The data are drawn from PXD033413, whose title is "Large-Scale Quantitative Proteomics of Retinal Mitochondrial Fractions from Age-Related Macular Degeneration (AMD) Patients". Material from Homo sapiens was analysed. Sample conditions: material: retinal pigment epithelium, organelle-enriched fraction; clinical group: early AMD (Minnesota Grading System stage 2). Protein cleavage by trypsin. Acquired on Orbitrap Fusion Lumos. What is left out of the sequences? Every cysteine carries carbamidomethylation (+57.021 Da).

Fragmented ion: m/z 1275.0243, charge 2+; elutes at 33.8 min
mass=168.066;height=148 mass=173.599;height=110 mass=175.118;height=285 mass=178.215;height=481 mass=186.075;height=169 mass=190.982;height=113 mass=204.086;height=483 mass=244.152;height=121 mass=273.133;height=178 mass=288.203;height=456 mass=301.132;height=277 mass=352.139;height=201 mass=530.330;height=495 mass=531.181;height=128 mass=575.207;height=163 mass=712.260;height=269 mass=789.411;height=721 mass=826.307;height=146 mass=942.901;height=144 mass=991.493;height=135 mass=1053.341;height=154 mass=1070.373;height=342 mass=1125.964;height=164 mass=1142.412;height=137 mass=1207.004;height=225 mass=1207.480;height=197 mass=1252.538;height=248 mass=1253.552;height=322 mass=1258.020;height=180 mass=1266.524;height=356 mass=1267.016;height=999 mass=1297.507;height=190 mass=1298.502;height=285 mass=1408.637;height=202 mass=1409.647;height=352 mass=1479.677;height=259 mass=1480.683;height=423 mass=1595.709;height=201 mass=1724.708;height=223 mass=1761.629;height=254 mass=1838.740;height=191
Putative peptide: HYCNHNEDAGVTCSDGSDLELR
Confidence: 99%
Other contenders: none
Mods: only the fixed ones
Monoisotopic mass: 2548.0343 Da
Share of listed intensity explained: 61%
Cleavages seen: 11 of 21
Peak labels:
y1: 175.12
a2: 273.13
y2: 288.20
b2: 301.13
y4: 530.33
b4: 575.21
b5: 712.26
y7: 789.41
b6: 826.31
b8-NH3: 1053.34
b8: 1070.37
y11: 1252.54
y11 13C: 1253.55
p-NH3²⁺: 1266.52
p-NH3²⁺ 13C: 1267.02
b11: 1297.51
b11 13C: 1298.50
y13: 1408.64
y14: 1479.68
y14 13C: 1480.68